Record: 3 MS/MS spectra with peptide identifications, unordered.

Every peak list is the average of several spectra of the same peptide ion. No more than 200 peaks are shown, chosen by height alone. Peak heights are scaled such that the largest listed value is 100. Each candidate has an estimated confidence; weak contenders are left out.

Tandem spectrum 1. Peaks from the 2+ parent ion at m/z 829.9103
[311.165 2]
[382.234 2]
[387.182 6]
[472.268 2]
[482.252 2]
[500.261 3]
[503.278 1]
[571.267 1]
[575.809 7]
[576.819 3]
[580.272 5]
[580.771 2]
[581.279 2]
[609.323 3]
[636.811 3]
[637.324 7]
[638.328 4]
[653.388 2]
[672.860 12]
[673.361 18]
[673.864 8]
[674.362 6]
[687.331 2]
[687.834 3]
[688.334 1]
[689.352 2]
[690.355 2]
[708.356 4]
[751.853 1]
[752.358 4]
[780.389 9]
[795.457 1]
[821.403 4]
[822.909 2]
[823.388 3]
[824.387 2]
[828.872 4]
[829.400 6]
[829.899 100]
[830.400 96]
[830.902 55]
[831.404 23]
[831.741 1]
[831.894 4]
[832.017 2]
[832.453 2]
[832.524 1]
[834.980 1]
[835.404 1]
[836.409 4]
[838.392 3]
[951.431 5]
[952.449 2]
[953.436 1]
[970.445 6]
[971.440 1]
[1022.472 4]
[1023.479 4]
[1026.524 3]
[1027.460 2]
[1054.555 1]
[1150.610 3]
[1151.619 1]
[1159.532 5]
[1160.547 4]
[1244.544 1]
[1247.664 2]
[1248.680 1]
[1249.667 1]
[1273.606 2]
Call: GVETLHADFGESAIGR (0.99)
Elemental formula: C71H111N21O25; Intensity explained: 77%; Cleavages seen: 10 of 15; Residues the ladder does not order: G1-V2, S12-R16
What each peak is: b4+ (387.182), a5+ (472.268), b5-H2O+ (482.252), b5+ (500.261), y5+ (503.278), y11-H2O++ (571.267), y11++ (580.272), y11++ M+1 (580.771), y11++ M+2 (581.279), a6+ (609.323), y12++ (636.811), b6+ (637.324), b6+ M+1 (638.328), y13++ (687.331), y13++ M+1 (687.834), y13++ M+2 (688.334), y7+ (689.352), b7-H2O+ (690.355), b7+ (708.356), y14++ (751.853), prec-NH3++ (821.403), b8+ (823.388), b8+ M+1 (824.387), prec++ (829.899), prec++ M+1 (830.400), prec++ M+2 (830.902), prec++ M+3 (831.404), y8+ (836.409), y9+ (951.431), b9-H2O+ (952.449), b9+ (970.445), b9+ M+1 (971.440), y10+ (1022.472), y10+ M+1 (1023.479), b10+ (1027.460), y11+ (1159.532), y11+ M+1 (1160.547)

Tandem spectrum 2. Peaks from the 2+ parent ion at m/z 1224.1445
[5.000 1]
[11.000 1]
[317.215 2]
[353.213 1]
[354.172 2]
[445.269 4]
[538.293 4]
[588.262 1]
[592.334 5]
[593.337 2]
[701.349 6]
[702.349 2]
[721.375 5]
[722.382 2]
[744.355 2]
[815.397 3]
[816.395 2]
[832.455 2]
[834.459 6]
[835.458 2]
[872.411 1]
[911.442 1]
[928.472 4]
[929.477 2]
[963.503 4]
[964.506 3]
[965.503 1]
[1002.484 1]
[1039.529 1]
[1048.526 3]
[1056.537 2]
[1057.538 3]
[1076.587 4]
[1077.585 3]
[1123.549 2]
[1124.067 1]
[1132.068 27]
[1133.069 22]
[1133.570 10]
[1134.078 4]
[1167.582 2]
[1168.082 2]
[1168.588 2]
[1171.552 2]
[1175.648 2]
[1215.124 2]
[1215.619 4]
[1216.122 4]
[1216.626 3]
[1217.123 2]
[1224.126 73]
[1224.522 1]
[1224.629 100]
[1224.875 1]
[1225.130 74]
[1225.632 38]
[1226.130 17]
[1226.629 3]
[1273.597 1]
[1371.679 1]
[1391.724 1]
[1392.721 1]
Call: IAPAGQYNLQDTVLELEFQGIK (0.99)
Elemental formula: C111H175N27O35; Intensity explained: 86%; Cleavages seen: 17 of 21; Residues the ladder does not order: P3-A4, G5-Q6, G20-K22
What each peak is: y3+ (317.215), b4+ (353.213), PAGQ internal (354.172), y4+ (445.269), b6+ (538.293), y5+ (592.334), y5+ M+1 (593.337), b7+ (701.349), b7+ M+1 (702.349), y6+ (721.375), y6+ M+1 (722.382), b8+ (815.397), b8+ M+1 (816.395), y7+ (834.459), y7+ M+1 (835.458), b9-NH3+ (911.442), b9+ (928.472), b9+ M+1 (929.477), y8+ (963.503), y8+ M+1 (964.506), y8+ M+2 (965.503), b10+ (1056.537), b10+ M+1 (1057.538), y9+ (1076.587), y9+ M+1 (1077.585), y20-NH3++ (1123.549), y20-NH3++ M+1 (1124.067), y20++ (1132.068), y21++ (1167.582), y21++ M+1 (1168.082), y21++ M+2 (1168.588), b11+ (1171.552), y10+ (1175.648), prec-H2O++ (1215.124), prec-NH3++ (1215.619), prec-NH3++ M+1 (1216.122), prec-NH3++ M+2 (1216.626), prec-NH3++ M+3 (1217.123), prec++ (1224.126), prec++ M+1 (1224.629), prec++ M+2 (1225.130), prec++ M+3 (1225.632), b13+ (1371.679), y12+ (1391.724), y12+ M+1 (1392.721)

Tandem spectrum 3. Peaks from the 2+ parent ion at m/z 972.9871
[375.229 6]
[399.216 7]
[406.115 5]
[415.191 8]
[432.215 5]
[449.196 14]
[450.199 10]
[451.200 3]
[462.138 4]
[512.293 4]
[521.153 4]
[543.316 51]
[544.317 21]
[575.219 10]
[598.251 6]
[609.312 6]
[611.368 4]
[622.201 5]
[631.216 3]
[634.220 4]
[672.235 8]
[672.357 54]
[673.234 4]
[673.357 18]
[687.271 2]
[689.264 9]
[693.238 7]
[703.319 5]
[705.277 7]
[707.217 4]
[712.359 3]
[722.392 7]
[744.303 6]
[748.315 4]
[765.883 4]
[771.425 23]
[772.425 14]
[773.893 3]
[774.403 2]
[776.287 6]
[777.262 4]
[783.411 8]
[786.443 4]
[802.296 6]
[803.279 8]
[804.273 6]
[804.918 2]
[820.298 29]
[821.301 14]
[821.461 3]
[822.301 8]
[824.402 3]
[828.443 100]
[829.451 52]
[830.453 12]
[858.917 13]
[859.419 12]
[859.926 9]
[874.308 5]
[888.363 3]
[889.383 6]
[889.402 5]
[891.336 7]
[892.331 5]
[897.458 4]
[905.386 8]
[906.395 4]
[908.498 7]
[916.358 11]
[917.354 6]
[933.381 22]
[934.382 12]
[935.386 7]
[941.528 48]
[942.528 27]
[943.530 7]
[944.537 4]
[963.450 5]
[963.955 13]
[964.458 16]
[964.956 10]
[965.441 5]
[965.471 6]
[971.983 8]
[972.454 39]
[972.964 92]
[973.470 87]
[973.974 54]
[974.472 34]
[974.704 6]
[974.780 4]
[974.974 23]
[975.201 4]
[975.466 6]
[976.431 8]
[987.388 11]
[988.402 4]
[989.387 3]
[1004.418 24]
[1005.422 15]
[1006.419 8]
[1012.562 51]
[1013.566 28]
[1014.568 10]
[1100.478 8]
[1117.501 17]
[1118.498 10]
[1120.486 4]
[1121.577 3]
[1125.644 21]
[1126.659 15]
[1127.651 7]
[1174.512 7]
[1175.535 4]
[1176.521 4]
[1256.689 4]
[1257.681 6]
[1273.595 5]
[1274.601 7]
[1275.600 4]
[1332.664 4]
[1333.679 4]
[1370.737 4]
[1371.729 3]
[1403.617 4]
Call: LDWC[+57.0215]NMLALGVEPASIR (0.99)
Elemental formula: C85H137N23O25S2; Intensity explained: 77%; Cleavages seen: 12 of 16; Residues the ladder does not order: L1-D2, P13-A14, S15-R17
What each peak is: y3+ (375.229), LGVE internal (399.216), C[+57.0215]NM internal (406.115), b3+ (415.191), DWC[+57.0215] internal (462.138), y5+ (543.316), y5+ M+1 (544.317), b4+ (575.219), b5-NH3+ (672.235), y6+ (672.357), b5-NH3+ M+1 (673.234), y6+ M+1 (673.357), b5+ (689.264), y14++ (765.883), y7+ (771.425), y7+ M+1 (772.425), b6-H2O+ (802.296), b6-NH3+ (803.279), b6-NH3+ M+1 (804.273), b6+ (820.298), b6+ M+1 (821.301), b6+ M+2 (822.301), y8+ (828.443), y8+ M+1 (829.451), y8+ M+2 (830.453), y15++ (858.917), y15++ M+1 (859.419), y15++ M+2 (859.926), a7+ (905.386), a7+ M+1 (906.395), b7-NH3+ (916.358), b7-NH3+ M+1 (917.354), b7+ (933.381), b7+ M+1 (934.382), b7+ M+2 (935.386), y9+ (941.528), y9+ M+1 (942.528), y9+ M+2 (943.530), y9+ M+3 (944.537), prec++ (972.964), prec++ M+1 (973.470), prec++ M+2 (973.974), prec++ M+3 (974.472), a8+ (976.431), b8-NH3+ (987.388), b8-NH3+ M+1 (988.402), b8+ (1004.418), b8+ M+1 (1005.422), b8+ M+2 (1006.419), y10+ (1012.562), y10+ M+1 (1013.566), y10+ M+2 (1014.568), b9-NH3+ (1100.478), b9+ (1117.501), b9+ M+1 (1118.498), y11+ (1125.644), y11+ M+1 (1126.659), y11+ M+2 (1127.651), b10+ (1174.512), b10+ M+1 (1175.535), b10+ M+2 (1176.521), y12+ (1256.689), b11+ (1273.595), b11+ M+1 (1274.601), b11+ M+2 (1275.600), y13+ (1370.737), y13+ M+1 (1371.729)

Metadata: The sample was taken from Zea mays. Fragmentation used: CID.